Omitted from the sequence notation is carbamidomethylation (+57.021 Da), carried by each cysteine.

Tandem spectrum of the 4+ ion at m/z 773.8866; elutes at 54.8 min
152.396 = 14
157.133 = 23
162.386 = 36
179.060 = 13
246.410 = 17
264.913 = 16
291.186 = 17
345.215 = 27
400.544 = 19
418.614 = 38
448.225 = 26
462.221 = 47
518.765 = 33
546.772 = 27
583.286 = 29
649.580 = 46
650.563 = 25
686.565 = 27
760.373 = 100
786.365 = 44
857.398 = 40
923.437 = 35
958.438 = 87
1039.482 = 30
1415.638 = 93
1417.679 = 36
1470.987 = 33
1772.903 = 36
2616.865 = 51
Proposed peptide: ALSDHHVYLEGTLLKPNM[Oxidation]VTAGHSCPTK
Probability: 90%
Modified residues: oxidation on M18; Calculated mass: 3091.5219 Da; Matched intensity: 52%; Bonds covered: 9 of 27; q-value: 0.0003
Peak identities:
157.133 a2
345.215 y3
462.221 b8²⁺
518.765 b9²⁺
583.286 b10²⁺
760.373 b7
786.365 y7
857.398 y8
923.437 b8
958.438 y9
1415.638 y13

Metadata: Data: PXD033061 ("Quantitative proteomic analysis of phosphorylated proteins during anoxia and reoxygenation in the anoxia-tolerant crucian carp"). The sample derives from Carassius carassius. Sample conditions: material: brain; extract: phosphopeptides (TiO2 enrichment). Protease: trypsin. For these measurements the instrument was Q Exactive.